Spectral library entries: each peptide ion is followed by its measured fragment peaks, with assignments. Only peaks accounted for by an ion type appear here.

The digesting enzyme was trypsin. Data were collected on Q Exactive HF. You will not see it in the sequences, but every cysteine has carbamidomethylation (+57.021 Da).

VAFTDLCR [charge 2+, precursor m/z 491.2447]
72.081  100.0% imm V
74.061  1.5% imm T
86.097  60.6% imm L/I
112.087  1.6% imm R-17
120.081  70.0% imm F
133.043  1.7% imm C(cam)
143.118  49.7% a(2)
171.113  29.6% b(2)
175.119  14.7% y(1)
191.118  7.2% internal AF-28
217.082  1.3% internal TD
219.113  2.4% internal AF
221.128  8.6% internal FT-28
249.124  4.7% internal FT
318.123  5.5% y(2)-17
335.148  4.0% y(2)
364.149  1.7% internal FTD
397.186  2.0% y(6)-18^2
431.203  2.1% y(3)-17
448.233  28.5% y(3)
563.259  22.8% y(4)
664.306  26.0% y(5)
811.369  19.7% y(6)
882.401  9.7% y(7)
Conf.: very high, 99%

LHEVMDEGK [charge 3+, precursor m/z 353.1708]
84.081  57.3% imm K-17
86.097  98.0% imm L/I
102.055  11.2% imm E
104.053  100.0% imm M
110.072  41.9% imm H
129.102  47.7% y(1)-18
130.086  9.2% y(1)-17
147.113  40.4% y(1)
186.123  8.0% y(2)-18
204.134  47.7% y(2)
251.150  48.6% b(2)
315.164  26.3% y(3)-18
333.176  7.4% y(3)
380.193  79.9% b(3)
448.201  26.3% y(4)
479.257  24.6% b(4)
579.243  6.5% y(5)
Conf.: very high, 99%